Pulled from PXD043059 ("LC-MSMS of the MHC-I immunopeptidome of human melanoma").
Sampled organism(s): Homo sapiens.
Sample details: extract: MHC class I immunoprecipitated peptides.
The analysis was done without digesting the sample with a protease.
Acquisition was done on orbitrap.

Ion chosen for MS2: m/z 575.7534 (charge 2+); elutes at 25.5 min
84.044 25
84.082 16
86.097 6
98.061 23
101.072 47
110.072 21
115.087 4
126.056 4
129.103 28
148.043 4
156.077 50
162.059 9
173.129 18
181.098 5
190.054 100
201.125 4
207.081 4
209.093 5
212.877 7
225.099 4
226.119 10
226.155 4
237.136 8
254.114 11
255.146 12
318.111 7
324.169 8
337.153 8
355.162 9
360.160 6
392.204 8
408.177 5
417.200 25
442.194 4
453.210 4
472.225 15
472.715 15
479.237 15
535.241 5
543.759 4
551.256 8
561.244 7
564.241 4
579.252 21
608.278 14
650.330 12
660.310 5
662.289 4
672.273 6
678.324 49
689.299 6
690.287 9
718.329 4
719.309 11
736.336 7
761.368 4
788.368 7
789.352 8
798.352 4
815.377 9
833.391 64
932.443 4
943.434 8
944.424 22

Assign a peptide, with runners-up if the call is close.
[+42.0106]-M[+15.9949]QPQESHVH
Posterior probability: 0.99
Other possibilities: none

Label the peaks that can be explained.
84.044 -> Imm-E-H2O, 101.072 -> Imm-Q, 110.072 -> Imm-H, 156.077 -> y1, 162.059 -> a1, 190.054 -> b1, 225.099 -> int. SH, 226.119 -> int. QP, 237.136 -> y2-H2O, 254.114 -> b2-CH4SO, 255.146 -> y2, 318.111 -> b2, 324.169 -> int. SHV, 337.153 -> int. PQE-H2O, 355.162 -> int. PQE, 360.160 -> y6-NH3 2+, 392.204 -> y3, 417.200 -> y7 2+, 442.194 -> int. PQES, 453.210 -> int. ESHV, 472.225 -> y8-H2O 2+, 472.715 -> y8-NH3 2+, 479.237 -> y4, 579.252 -> int. PQESH, 608.278 -> y5, 672.273 -> b5, 678.324 -> int. PQESHV, 718.329 -> y6-H2O, 719.309 -> y6-NH3, 736.336 -> y6, 815.377 -> y7-H2O, 833.391 -> y7, 943.434 -> y8-H2O, 944.424 -> y8-NH3

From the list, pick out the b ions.
b1, b2 and b5.

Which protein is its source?
Small integral membrane protein 1 (SMIM1, B2RUZ4), residues 1 to 9.